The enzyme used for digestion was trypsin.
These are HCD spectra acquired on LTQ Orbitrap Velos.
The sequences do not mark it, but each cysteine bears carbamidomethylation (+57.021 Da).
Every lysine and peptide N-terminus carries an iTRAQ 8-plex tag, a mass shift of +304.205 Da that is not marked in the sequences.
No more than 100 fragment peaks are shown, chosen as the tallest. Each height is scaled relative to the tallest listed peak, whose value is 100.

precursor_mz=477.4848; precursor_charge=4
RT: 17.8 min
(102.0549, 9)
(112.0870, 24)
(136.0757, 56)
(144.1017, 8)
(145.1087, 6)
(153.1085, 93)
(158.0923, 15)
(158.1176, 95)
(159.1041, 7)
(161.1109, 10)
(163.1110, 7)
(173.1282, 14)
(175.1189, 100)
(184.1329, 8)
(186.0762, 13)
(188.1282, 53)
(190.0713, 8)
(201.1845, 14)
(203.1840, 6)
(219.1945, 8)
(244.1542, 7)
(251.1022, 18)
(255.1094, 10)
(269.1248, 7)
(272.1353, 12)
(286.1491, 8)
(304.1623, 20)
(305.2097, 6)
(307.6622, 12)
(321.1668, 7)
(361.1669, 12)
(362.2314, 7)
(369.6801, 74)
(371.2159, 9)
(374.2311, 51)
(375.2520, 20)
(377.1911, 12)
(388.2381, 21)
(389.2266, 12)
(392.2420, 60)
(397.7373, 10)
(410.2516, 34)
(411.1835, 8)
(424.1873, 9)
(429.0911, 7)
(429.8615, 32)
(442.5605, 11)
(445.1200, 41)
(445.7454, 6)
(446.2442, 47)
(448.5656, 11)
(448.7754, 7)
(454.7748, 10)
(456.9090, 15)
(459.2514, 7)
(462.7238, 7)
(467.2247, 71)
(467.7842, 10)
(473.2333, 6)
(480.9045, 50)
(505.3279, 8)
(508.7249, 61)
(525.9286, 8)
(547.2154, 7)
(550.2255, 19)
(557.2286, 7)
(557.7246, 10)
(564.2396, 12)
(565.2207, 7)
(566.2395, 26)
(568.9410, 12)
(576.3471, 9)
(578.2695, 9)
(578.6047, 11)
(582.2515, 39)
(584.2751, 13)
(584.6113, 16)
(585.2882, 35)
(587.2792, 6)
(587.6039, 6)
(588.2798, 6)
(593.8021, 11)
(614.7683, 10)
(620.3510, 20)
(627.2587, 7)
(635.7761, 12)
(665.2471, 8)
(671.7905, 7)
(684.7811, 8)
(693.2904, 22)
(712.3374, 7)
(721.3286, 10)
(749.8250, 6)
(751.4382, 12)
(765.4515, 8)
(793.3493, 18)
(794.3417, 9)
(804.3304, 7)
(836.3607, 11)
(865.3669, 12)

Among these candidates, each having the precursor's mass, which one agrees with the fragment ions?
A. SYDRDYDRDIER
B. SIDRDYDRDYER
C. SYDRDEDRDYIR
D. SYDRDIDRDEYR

Choose B, SIDRDYDRDYER. b and y ions matched: 5 for A, 16 for B, 4 for C and 10 for D.

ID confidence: 0.99
Annotated peaks: imm E = 102.0549, imm R-NH3 = 112.0870, imm Y = 136.0757, y(1)-NH3+ = 158.0923, y(1)+ = 175.1189, DR internal = 272.1353, y(2)-H2O+ = 286.1491, y(2)+ = 304.1623, intact tag = 305.2097, y(5)-NH3++ = 361.1669, y(5)++ = 369.6801, b(1)+ = 392.2420, y(9)+++ = 429.8615, b(8)+++ = 442.5605, b(5)++ = 446.2442, y(3)+ = 467.2247, parent-NH3++++ = 473.2333, b(9)+++ = 480.9045, b(2)+ = 505.3279, y(7)++ = 508.7249, DRDY internal = 550.2255, y(8)-H2O++ = 557.2286, y(8)-NH3++ = 557.7246, y(4)-H2O+ = 564.2396, y(4)-NH3+ = 565.2207, y(8)++ = 566.2395, b(11)+++ = 578.2695, b(11)+++ isotope = 578.6047, y(4)+ = 582.2515, b(7)++ = 585.2882, b(3)+ = 620.3510, y(9)-NH3++ = 635.7761, y(10)-NH3++ = 693.2904, b(9)-NH3++ = 712.3374, y(5)-NH3+ = 721.3286, y(11)-NH3++ = 749.8250, y(6)-NH3+ = 836.3607